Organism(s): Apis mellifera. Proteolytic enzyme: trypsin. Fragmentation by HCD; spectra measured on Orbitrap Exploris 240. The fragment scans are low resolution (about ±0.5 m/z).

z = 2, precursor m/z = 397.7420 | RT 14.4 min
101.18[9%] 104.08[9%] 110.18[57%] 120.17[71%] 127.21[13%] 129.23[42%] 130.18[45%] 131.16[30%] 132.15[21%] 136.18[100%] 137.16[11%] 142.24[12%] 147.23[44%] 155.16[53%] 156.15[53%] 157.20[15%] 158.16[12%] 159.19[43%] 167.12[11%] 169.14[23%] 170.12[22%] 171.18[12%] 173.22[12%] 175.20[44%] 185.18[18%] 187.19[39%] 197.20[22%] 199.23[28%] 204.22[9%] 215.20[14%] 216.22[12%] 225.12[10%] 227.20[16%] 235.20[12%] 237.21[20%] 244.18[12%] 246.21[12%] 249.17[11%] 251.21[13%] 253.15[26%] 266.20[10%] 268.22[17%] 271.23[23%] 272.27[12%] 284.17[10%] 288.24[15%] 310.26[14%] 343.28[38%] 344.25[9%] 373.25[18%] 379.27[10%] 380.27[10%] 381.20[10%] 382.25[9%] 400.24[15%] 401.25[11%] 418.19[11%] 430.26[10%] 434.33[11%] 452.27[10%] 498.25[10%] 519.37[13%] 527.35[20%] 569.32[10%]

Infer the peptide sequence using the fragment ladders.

Neutral mass 793.469 Da (precursor m/z 397.7420, 2+).

y series from the C-terminal end, starting value H2O + H+ (19.018):
y1 147.23: +128.21 = K/Q
y2 246.21: +98.98 = V
y3 343.28: +97.07 = P
y4 430.26: +86.98 = S
y5 527.35: +97.09 = P
Difference between MH+ and the last y ion: 267.13 = a gap (residues unknown)

b series read N-terminus first; origin at a proton (1.007):
b2 155.16: +154.15 = a gap (could be G + P, in either order)
b3 268.22: +113.06 = L/I
b5 452.27: +184.05 = a gap (could be A + L/I, or P + S, in either order)
MH+ - H2O - last b ion: 324.20 = a gap (residues unknown)

These steps get as far as <154.15>LPSPV(K/Q), leaving the gaps open. Leu and Ile weigh the same, so both are written L.

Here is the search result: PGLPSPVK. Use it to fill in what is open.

Gap 154.15 -> PG (154.074)
Peptide mass: 793.470 Da (calculated).

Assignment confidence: 0.99
Annotation: 147.23 -> y1, 246.21 -> y2, 343.28 -> y3, 430.26 -> y4, 527.35 -> y5, 155.16 -> b2, 268.22 -> b3, 452.27 -> b5, 129.23 -> y1-H2O, 434.33 -> b5-H2O, 127.21 -> a2